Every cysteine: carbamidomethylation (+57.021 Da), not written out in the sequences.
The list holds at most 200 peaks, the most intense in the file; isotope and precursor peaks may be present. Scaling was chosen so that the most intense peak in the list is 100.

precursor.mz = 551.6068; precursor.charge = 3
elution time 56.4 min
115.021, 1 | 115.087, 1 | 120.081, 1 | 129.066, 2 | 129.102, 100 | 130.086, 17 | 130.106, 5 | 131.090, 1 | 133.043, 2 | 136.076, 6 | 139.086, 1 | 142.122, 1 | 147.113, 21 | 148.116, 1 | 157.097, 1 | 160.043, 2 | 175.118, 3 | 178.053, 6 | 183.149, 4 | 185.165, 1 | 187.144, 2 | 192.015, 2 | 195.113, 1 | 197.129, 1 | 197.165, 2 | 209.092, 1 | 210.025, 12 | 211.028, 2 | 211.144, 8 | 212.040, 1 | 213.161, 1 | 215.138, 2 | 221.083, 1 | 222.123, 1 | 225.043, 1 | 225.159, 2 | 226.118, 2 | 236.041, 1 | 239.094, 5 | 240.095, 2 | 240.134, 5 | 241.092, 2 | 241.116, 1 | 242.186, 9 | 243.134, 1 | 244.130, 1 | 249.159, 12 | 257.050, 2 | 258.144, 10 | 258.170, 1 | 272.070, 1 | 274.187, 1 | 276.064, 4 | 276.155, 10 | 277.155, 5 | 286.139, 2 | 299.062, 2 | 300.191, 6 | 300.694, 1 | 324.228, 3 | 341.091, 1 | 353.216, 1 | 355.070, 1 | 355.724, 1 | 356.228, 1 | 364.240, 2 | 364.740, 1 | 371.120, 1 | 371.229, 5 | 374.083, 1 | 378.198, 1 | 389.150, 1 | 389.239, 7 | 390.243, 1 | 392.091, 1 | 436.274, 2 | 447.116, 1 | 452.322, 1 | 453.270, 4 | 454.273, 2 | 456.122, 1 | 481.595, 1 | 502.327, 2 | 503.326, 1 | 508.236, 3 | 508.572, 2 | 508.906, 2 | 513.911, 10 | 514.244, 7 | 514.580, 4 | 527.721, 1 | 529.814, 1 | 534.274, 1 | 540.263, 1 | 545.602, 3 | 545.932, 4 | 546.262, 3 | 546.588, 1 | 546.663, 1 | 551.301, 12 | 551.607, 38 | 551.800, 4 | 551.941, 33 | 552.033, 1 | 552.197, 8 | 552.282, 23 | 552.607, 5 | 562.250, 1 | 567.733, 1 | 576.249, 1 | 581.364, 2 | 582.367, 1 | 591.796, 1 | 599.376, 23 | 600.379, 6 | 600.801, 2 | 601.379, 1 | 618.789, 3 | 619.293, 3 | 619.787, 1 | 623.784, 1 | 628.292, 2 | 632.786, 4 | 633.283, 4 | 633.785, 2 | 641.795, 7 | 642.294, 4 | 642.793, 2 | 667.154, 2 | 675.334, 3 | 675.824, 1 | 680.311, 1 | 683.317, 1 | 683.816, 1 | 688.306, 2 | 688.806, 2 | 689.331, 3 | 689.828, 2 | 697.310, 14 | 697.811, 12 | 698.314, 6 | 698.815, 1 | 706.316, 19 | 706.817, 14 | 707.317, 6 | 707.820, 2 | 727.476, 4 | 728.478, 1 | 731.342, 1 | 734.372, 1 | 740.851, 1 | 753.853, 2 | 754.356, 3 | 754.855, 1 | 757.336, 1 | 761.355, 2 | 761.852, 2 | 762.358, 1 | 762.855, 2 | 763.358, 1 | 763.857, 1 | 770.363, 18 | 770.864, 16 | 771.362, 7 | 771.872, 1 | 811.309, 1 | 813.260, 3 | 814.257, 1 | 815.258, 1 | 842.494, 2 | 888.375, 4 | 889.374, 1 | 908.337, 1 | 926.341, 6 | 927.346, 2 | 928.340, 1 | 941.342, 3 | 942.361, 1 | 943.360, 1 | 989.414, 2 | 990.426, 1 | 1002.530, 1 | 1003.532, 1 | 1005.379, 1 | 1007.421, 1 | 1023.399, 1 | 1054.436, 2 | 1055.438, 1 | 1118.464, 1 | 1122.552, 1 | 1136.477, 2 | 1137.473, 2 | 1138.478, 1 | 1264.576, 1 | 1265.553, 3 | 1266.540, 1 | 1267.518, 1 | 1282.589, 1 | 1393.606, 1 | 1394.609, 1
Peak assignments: 147.11 -> y1, 389.24 -> y3, 502.33 -> y4, 731.34 -> b6, 1264.58 -> b10, 1393.61 -> b11, 129.10 -> y1-H2O, 130.09 -> y1-NH3, 242.19 -> y2-H2O, 371.23 -> y3-H2O, 754.36 -> y12-NH3^2+, 545.60 -> prec-H2O^3+, 545.93 -> prec-NH3^3+, 551.61 -> prec^3+, 133.04 -> imm(C(cam)), 130.11 -> y1-H2O isotope, 131.09 -> y1-NH3 isotope, 148.12 -> y1 isotope, 390.24 -> y3 isotope, 503.33 -> y4 isotope, 546.26 -> prec-NH3^3+ isotope, 551.94 -> prec^3+ isotope, 754.86 -> y12-NH3^2+ isotope, 1394.61 -> b11 isotope
Leading candidate: QVDIM[Oxidation]QM[Oxidation]CIIELK
ID confidence: 0.70
Other candidates: another sequence or form [0.30]
Precursor neutral mass: 1651.799 Da

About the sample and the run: Organisms in this study: Homo sapiens and Mus musculus. Proteins were subjected to digestion with trypsin. The experiment used Q Exactive as its mass spectrometer.